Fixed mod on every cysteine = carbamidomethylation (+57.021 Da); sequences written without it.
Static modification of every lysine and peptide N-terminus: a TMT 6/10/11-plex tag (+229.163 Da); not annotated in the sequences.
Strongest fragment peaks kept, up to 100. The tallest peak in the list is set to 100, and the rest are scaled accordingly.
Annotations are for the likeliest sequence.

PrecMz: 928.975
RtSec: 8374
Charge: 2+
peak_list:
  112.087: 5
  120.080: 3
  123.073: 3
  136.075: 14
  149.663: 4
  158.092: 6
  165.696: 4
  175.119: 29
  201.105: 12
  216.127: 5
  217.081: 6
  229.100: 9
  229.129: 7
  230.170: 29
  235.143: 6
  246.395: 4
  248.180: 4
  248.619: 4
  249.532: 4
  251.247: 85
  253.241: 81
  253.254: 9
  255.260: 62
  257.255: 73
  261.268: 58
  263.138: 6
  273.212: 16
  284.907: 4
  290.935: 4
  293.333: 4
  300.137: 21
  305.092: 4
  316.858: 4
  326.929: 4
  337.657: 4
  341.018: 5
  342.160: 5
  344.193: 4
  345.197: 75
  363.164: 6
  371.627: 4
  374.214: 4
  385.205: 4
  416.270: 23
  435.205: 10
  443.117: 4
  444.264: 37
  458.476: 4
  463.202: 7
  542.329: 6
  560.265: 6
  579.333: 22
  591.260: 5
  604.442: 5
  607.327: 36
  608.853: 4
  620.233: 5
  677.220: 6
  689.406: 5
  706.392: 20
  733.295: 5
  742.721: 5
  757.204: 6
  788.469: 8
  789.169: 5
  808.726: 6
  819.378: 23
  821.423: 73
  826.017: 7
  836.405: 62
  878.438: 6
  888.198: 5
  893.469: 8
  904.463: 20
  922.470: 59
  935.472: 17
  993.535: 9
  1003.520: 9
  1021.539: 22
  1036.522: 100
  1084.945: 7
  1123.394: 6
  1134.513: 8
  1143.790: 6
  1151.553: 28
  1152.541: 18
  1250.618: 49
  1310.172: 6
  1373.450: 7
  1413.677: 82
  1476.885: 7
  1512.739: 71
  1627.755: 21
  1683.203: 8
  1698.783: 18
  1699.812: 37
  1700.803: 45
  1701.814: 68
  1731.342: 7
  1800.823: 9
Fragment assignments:
175.12,y1
374.21,y4
836.41,y8
935.47,y9
1036.52,y10
1151.55,y11
1250.62,y12
1413.68,y13
1512.74,y14
345.20,b1
444.26,b2
607.33,b3
706.39,b4
821.42,b5
922.47,b6
1021.54,b7
158.09,y1-NH3
229.13,y2-NH3
819.38,y8-NH3
1134.51,y11-NH3
904.46,b6-H2O
1003.52,b7-H2O
416.27,a2
579.33,a3
201.11,internal-PM-CO
217.08,internal-DT
229.10,internal-PM
235.14,internal-VY-CO
263.14,internal-VY
300.14,internal-PMA
363.16,internal-AYGA
463.20,internal-PMAY
591.26,internal-PMAYGA
112.09,imm R-NH3
136.08,imm Y
230.17,whole tag
Potential peptides:
1) DVYVDTVPMAYGAAR, very high, 99%
PTMs: only the fixed ones
Chemical formula: C80[13C]4H130N19[15N]O25S
Intensity explained: 54%
Cleavages seen: 9 of 14
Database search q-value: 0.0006
Protein: Hemicentin (MGAL_10B052986, A0A8B6GHQ6)
Residues: 3950-3964
Measured neutral mass: 1855.935 Da

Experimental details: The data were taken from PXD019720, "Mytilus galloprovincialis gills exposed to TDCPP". The sample under study is from Mytilus galloprovincialis. Proteins were cut into peptides with trypsin. For these measurements the instrument was LTQ Orbitrap Elite.